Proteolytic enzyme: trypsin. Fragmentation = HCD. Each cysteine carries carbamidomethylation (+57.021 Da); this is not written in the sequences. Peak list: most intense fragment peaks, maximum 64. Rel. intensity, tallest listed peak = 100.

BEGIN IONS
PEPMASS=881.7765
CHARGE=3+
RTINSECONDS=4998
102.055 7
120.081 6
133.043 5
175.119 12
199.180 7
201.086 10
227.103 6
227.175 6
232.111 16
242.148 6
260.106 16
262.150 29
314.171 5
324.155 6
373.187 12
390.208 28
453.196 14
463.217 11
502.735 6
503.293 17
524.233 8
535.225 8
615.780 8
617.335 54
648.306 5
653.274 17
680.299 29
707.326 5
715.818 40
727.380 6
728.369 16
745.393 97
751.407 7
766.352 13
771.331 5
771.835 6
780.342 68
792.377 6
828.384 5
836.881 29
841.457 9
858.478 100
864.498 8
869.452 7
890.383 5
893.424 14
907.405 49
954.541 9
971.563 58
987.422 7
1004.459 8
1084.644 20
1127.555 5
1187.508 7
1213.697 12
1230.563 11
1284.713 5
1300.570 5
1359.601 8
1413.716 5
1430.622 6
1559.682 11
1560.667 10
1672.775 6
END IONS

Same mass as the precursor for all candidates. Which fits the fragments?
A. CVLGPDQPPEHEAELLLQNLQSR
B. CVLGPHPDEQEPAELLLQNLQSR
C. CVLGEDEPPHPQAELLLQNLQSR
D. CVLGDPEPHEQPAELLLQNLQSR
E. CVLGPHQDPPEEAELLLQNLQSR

E, i.e. CVLGPHQDPPEEAELLLQNLQSR. Totals of matched b and y ions: 25 for A, 23 for B, 23 for C, 24 for D and 29 for E.

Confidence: high
Peak identities:
  858.478 y7
  745.393 y6
  780.342 b14++
  971.563 y8
  617.335 y5
  907.405 b8
  715.818 b13++
  262.150 y2
  680.299 b12++
  836.881 b15++
  390.208 y3
  1084.644 y9
  503.293 y4
  653.274 internal PPEEAE
  260.106 b2
  728.369 y6-NH3
  232.111 a2
  453.196 internal PPEE
  893.424 b16++
  175.119 y1
  373.187 b3
  1213.697 y10
  1559.682 b14
  1230.563 b11
  201.086 internal EA
  841.457 y7-NH3
  954.541 y8-NH3
  615.780 b11++
  1359.601 b12
  1004.459 b9
  524.233 internal PPEEA
  987.422 b9-NH3
  102.055 E immonium
  199.180 internal LL-CO
  324.155 internal PPE
  771.835 b14-NH3++
  227.175 internal LL
  1430.622 b13
  792.377 b7
  1672.775 b15
  727.380 y6-H2O
  502.735 b9++
  227.103 internal PE
  242.148 internal LQ
  1127.555 b20++
  133.043 a1
  771.331 b14-H2O++
  314.171 internal AEL
  890.383 b8-NH3
  1284.713 y11